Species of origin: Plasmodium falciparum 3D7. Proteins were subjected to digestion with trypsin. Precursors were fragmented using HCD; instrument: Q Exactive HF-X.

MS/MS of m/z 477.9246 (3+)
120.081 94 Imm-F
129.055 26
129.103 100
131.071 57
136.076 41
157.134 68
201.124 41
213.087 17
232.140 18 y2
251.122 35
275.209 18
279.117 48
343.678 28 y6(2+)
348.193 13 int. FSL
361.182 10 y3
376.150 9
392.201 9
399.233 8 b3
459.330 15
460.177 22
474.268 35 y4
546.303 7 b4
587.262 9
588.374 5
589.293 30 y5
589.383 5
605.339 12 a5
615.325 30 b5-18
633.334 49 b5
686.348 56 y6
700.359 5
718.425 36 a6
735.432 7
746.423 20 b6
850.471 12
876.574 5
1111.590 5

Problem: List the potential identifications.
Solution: RIEFSLPDLEGR (near certain)